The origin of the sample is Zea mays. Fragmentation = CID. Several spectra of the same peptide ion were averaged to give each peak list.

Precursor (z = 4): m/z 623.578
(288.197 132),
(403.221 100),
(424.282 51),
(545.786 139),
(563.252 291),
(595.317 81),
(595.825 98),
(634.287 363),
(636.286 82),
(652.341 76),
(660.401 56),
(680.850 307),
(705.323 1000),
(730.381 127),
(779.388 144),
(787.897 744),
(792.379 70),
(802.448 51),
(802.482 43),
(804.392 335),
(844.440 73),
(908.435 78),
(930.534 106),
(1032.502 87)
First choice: KPVVAAVHGAC[Carbamidomethyl]VGGGVDLVAAC[Carbamidomethyl]DIR - very high
Modified residues: carbamidomethylation on C11 and carbamidomethylation on C22; Molecular formula: C106H179N33O32S2; Calculated monoisotopic mass: 2490.2835 Da
Labelled peaks: 288.20 y2, 403.22 y3, 424.28 b4, 545.79 b11²⁺, 563.25 y4, 595.32 b12²⁺, 595.83 b12²⁺ iso1, 634.29 y5, 652.34 b14²⁺, 680.85 b15²⁺, 705.32 y6, 730.38 b16²⁺, 779.39 b17-NH3²⁺, 787.90 b17²⁺, 802.48 b8, 804.39 y7, 844.44 b18²⁺, 930.53 b10, 1032.50 y9